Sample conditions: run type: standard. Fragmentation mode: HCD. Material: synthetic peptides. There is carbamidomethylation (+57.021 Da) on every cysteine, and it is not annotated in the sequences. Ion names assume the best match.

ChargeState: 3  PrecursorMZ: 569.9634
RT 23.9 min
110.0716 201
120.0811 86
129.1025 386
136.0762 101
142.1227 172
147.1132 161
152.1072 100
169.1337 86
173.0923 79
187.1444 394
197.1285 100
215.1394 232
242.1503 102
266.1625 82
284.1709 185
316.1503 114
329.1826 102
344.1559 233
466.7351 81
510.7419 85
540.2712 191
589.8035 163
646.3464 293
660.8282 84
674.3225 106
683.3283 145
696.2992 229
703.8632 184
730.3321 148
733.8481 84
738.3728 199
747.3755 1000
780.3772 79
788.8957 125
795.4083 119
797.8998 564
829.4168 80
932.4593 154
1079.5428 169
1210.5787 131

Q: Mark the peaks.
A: y1 +K 147.1132, y2 +H 284.1709, y6 795.4083, y7 +H 932.4593, y7^2 466.7351, y8 +F 1079.5428, y8^2 540.2712, y9^2 +V 589.8035, y10^2 +L 646.3464, y11^2 +D 703.8632, y12^2 +S 747.3755, y13^2 +T 797.8998, b2 +LT 215.1394, y1-H2O 129.1025, y2-H2O 266.1625, y12-H2O^2 738.3728, y13-H2O^2 788.8957, b2-H2O 197.1285, a2 187.1444, int SDL 316.1503, H immonium 110.0716, F immonium 120.0811

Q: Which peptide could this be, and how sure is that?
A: LTSDLVFHMRSHHK
Probability: 99%

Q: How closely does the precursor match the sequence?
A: The m/z calculates to 569.9631, so the error is +0.5 ppm.

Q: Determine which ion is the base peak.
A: Assignment for m/z 747.3755: y12^2, i.e. the last 12 residues (SDLVFHMRSHHK), charge 2+.